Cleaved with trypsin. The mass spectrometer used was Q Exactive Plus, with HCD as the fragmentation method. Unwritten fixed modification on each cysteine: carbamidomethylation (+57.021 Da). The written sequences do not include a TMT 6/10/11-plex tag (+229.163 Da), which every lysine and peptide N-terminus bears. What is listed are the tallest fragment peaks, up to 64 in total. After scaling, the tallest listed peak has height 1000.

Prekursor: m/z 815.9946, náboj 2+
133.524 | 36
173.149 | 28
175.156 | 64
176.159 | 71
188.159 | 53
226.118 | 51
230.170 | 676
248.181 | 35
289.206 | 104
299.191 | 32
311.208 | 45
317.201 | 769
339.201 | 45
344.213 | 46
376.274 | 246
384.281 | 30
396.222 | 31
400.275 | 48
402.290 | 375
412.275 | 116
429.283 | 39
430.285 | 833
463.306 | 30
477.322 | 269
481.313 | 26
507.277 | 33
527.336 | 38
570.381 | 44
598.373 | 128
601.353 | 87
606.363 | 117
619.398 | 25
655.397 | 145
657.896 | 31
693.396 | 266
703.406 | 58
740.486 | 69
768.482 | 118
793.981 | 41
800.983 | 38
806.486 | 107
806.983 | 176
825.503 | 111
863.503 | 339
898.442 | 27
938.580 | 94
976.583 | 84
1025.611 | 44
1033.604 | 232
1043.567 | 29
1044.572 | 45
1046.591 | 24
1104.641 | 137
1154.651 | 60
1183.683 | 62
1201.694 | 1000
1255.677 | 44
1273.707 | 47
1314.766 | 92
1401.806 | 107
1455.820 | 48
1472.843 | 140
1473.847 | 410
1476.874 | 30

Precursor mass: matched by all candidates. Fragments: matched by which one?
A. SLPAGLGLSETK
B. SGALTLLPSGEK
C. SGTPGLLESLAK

A
The b and y ion matches total 23 for A, 4 for B and 4 for C.

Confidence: secure
Annotation: [(226.118, "internal PAG"), (230.170, "intact tag"), (289.206, "a1"), (317.201, "b1"), (339.201, "internal LPAG"), (376.274, "y1"), (396.222, "internal PAGLG"), (402.290, "a2"), (412.275, "b2-H2O"), (430.285, "b2"), (477.322, "y2"), (527.336, "b3"), (570.381, "a4"), (598.373, "b4"), (601.353, "y10^2"), (606.363, "y3"), (655.397, "b5"), (657.896, "y11^2"), (693.396, "y4"), (740.486, "a6"), (768.482, "b6"), (806.486, "y5"), (806.983, "precursor-H2O^2"), (825.503, "b7"), (863.503, "y6"), (938.580, "b8"), (976.583, "y7"), (1025.611, "b9"), (1033.604, "y8"), (1104.641, "y9"), (1154.651, "b10"), (1183.683, "y10-H2O"), (1201.694, "y10"), (1314.766, "y11")]